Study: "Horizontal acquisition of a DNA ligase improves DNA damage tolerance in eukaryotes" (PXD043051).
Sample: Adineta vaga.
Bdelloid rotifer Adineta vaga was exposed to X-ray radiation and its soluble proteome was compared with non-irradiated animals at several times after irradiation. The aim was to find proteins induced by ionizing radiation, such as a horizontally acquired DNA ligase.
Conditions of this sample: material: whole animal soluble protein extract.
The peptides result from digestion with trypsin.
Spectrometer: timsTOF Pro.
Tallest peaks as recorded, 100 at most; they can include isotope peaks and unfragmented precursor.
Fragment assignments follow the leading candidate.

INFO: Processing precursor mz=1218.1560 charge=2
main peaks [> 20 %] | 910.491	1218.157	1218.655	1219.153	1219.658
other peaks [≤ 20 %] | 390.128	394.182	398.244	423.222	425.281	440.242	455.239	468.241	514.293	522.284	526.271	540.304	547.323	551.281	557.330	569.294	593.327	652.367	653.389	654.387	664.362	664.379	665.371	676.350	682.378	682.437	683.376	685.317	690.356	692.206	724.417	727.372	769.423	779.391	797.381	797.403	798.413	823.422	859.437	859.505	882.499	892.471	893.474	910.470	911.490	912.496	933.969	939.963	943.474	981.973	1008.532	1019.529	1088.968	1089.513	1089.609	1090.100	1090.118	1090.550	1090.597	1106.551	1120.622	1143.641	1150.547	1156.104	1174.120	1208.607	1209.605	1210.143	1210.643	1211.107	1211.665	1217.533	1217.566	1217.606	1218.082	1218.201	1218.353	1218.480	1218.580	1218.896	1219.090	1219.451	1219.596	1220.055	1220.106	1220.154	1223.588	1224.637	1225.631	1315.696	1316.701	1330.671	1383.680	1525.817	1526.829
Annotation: 468.241: b5, 540.304: internal PLTID, 547.323: y4, 551.281: b6-H2O, 569.294: b6, 653.389: internal PLTIDL, 664.362: b7-H2O, 682.378: b7, 779.391: b8-H2O, 797.403: b8, 798.413: b8 isotope, 882.499: a9, 892.471: b9-H2O, 893.474: b9-H2O isotope, 910.491: b9, 911.490: b9 isotope, 912.496: b9 2nd isotope, 1089.609: y20++, 1090.118: y20++ isotope, 1120.622: b11, 1143.641: y10, 1174.120: y22-NH3++, 1218.157: precursor++, 1315.696: y12, 1316.701: y12 isotope, 1525.817: y14, 1526.829: y14 isotope
Best candidate: AGEPLTIDLPIDGSPTPTITWIK
Assignment confidence: 90%
Not ruled out: n/a
Molecular formula: C112H179N25O35 | Calculated mass: 2434.2995 Da | Precursor mass error: -0.9 ppm | Bonds covered: 9 of 22 | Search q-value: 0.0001